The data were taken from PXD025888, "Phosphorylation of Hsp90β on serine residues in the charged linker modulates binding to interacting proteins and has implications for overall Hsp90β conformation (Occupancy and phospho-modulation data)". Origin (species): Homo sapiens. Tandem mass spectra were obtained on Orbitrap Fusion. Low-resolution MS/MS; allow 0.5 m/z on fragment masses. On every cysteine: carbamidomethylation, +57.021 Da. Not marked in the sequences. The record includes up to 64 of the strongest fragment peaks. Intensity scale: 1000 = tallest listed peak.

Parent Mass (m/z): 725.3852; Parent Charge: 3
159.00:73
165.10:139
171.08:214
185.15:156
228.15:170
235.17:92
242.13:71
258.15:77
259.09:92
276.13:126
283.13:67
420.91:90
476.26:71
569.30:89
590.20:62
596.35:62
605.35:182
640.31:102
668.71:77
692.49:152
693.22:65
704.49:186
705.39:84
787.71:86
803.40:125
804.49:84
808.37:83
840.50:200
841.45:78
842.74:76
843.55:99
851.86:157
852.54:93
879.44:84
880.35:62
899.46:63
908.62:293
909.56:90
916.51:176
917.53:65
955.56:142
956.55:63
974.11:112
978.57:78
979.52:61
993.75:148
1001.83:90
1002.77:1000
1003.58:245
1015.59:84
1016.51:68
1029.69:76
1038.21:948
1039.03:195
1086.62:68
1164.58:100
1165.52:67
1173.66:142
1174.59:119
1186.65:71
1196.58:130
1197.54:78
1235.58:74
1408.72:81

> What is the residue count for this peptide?
The peptide has 18 residues.

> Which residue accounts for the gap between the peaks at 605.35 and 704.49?
The gap is 99.14, which matches valine (V), residue mass 99.07.

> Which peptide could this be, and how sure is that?
VAGMLQR[+10.0083]PDQLDK[+8.0142]VEQYR[+10.0083] - 99%

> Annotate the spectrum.
171.08 = b2; 185.15 = y1; 228.15 = b3; 420.91 = y6²⁺; 476.26 = y3; 605.35 = y4; 668.71 = y16³⁺; 692.49 = y17³⁺; 704.49 = y5; 705.39 = y5 M+1; 840.50 = y6; 841.45 = y6 M+1; 851.86 = y13²⁺; 908.62 = y14²⁺; 955.56 = y7; 956.55 = y7 M+1; 974.11 = y15²⁺; 978.57 = b9; 979.52 = b9 M+1; 993.75 = y16-H2O²⁺; 1002.77 = y16²⁺; 1038.21 = y17²⁺; 1196.58 = y9; 1197.54 = y9 M+1; 1408.72 = y11

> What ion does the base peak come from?
Ion: y16²⁺. m/z: 1002.77. Corresponds to the last 16 residues (GMLQRPDQLDKVEQYR), charge 2+.

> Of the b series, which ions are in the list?
b2, b3 and b9.

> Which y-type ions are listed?
y1, y3, y4, y5, y6, y7, y9, y11, y13, y14, y15, y16 and y17.

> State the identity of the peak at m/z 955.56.
The signal at m/z 955.56 corresponds to y7, namely the last 7 residues (DKVEQYR), charge 1+.